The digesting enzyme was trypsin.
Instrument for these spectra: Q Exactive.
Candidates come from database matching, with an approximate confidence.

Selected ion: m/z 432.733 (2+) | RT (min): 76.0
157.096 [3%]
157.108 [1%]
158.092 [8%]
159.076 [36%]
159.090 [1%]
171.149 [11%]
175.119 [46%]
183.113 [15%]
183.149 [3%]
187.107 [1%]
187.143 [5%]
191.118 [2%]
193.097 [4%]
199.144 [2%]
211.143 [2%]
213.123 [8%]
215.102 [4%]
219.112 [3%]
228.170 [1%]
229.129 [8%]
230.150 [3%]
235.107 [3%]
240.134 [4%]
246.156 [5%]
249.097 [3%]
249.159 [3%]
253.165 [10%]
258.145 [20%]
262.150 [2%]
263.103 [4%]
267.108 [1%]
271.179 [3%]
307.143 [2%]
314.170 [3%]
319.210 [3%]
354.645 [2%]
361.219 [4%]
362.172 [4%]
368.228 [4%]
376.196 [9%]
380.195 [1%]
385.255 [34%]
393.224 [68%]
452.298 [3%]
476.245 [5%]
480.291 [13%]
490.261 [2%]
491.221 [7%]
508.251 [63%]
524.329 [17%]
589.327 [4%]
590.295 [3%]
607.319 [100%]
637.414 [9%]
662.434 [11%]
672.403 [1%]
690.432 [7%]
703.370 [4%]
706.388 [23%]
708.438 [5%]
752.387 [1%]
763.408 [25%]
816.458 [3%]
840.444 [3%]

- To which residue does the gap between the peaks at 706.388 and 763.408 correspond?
  The residue matching the gap of 57.020 is glycine (G), residue mass 57.021.

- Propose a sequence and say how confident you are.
  TGVVDFAR (very high)

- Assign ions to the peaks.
  internal GV: 157.096
y1-18: 157.108
y1-17: 158.092
b2: 159.076
internal VV-28: 171.149
y1: 175.119
internal VD-28: 187.107
internal FA-28: 191.118
internal VV: 199.144
internal VD: 215.102
internal FA: 219.112
y2-17: 229.129
a3: 230.150
internal DF-28: 235.107
b3-18: 240.134
y2: 246.156
b3: 258.145
internal DF: 263.103
internal VVD: 314.170
internal VDF: 362.172
y3-17: 376.196
y3: 393.224
y4-17: 491.221
y4: 508.251
y5-17: 590.295
y5: 607.319
y6: 706.388
y7: 763.408

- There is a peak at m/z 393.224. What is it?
  What appears at m/z 393.224 is y3, namely the last 3 residues (FAR), charge 1+.

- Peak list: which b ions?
  b2 and b3.